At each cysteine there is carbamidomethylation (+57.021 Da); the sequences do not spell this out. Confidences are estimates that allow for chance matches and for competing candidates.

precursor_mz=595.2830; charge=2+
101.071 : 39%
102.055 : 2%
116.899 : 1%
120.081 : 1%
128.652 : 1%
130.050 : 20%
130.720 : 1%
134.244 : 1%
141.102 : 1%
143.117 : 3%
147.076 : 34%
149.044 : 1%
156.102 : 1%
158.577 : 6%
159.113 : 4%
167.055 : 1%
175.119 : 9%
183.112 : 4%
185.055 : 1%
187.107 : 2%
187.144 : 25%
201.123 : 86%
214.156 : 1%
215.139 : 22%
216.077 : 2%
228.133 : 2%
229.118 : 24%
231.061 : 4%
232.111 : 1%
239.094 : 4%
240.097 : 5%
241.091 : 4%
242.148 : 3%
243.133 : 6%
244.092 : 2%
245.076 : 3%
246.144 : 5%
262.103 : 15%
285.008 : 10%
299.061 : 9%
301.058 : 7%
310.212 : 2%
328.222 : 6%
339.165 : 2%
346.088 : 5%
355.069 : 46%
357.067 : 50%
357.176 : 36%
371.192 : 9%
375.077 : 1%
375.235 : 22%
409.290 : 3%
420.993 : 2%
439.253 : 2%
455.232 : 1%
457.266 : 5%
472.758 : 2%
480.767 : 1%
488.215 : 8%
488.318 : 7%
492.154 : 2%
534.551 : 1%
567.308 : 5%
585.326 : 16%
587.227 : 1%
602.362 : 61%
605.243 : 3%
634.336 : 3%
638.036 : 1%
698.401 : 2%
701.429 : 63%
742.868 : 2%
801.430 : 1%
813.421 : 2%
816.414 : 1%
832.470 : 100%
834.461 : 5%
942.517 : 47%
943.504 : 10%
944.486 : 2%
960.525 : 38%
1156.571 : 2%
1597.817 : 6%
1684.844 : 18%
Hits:
- TLLEQLDDDQ	confident, 99%
PTMs: none
Chemical formula: C49H80N12O22
Theoretical neutral mass: 1188.5510 Da
Matched intensity: 21%
From protein: Pre-mRNA-processing factor 40 homolog A (PRPF40A, O75400)
Position in protein: 948-957
Protein's organism: Homo sapiens
Measured neutral mass: 1188.551 Da
Stretches of unproven order: T1-L2
Peak annotations:
ion	m/z
y1	147.076
y2	262.103
y4	492.154
y5	605.243
b2	215.139
b3	328.222
b4	457.266
b5	585.326
b6	698.401
b7	813.421
y1-17	130.050
y2-18	244.092
y2-17	245.076
y5-18	587.227
b3-18	310.212
b4-18	439.253
b5-18	567.308
a2	187.144
Q immonium	101.071
E immonium	102.055

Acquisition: The sample derives from Homo sapiens. Sample conditions: strain: HCT116; material: cells; treatment: DSP crosslinking; extract: immunoprecipitation, on-bead tryptic digest. Digestion protease: trypsin. Tandem mass spectra were obtained on Q Exactive Plus. Where isotope peaks gave a fragment's charge, it was converted to its singly charged m/z.